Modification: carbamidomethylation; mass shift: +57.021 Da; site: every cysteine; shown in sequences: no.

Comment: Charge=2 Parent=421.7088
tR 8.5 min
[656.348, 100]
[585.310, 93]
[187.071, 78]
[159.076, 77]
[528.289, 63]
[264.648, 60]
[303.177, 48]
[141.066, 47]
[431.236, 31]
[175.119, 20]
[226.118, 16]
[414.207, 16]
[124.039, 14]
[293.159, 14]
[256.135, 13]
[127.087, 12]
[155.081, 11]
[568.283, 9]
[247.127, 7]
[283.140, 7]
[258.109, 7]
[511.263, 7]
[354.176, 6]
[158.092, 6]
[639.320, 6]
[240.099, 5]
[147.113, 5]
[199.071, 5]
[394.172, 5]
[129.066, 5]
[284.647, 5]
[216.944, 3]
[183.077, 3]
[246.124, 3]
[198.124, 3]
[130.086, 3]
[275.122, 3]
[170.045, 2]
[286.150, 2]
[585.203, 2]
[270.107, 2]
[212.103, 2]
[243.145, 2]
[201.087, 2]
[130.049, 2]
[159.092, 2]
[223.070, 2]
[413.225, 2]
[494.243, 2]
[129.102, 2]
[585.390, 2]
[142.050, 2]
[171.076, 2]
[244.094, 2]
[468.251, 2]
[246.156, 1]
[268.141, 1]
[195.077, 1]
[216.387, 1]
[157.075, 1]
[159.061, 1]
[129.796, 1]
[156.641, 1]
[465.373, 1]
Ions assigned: {"127.09": "internal GP-CO", "129.07": "internal AG", "155.08": "internal GP", "158.09": "y1-NH3", "159.08": "a2", "175.12": "y1", "183.08": "internal EA-H2O", "187.07": "b2", "198.12": "internal PQ-CO", "201.09": "internal EA", "226.12": "internal PQ", "240.10": "b3-H2O", "246.16": "y2", "256.14": "y5-NH3^2", "258.11": "b3", "264.65": "y5^2", "283.14": "internal GPQ", "284.65": "y6-NH3^2", "286.15": "y3-NH3", "293.16": "y6^2", "303.18": "y3", "354.18": "internal AGPQ", "394.17": "b5-H2O", "413.23": "y4-H2O", "414.21": "y4-NH3", "431.24": "y4", "511.26": "y5-NH3", "528.29": "y5", "568.28": "y6-NH3", "585.31": "y6", "639.32": "y7-NH3", "656.35": "y7"}
Best candidate: GEAGPQGAR [confident]
Modifications: none; Molecular formula: C33H55N13O13; Error: -1.4 ppm; Backbone bonds with an ion: 7 of 8; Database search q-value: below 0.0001; Organism: Mus musculus; Precursor neutral mass: 841.403 Da; Order taken from the database: G1-E2

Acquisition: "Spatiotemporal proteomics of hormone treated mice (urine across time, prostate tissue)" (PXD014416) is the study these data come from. Sample origin: Mus musculus. Sample conditions: material: prostate; treatment: untreated; time: 8 weeks. Digestion of the proteins employed trypsin. Note that the data were acquired on Q Exactive with HCD fragmentation.